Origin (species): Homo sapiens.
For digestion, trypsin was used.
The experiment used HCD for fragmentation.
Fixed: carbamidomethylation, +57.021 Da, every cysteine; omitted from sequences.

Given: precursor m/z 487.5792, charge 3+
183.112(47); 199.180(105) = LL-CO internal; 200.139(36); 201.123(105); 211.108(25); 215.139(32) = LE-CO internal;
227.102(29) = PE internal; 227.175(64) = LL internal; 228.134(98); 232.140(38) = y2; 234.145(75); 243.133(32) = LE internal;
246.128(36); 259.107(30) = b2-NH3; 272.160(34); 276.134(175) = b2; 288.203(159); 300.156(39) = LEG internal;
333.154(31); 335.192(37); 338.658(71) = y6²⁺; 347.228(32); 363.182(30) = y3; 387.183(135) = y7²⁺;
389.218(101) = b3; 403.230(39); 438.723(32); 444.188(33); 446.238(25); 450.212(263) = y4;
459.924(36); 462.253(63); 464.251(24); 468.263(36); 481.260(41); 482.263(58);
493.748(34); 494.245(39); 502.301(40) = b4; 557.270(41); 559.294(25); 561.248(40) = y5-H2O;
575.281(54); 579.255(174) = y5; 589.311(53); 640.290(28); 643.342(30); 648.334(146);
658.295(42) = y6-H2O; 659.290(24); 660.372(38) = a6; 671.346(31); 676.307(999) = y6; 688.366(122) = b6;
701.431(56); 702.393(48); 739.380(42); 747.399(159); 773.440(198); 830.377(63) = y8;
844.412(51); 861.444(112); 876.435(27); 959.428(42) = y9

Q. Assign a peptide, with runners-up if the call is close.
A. FQLLEGPPESMGR 99%

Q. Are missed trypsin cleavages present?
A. No site was missed.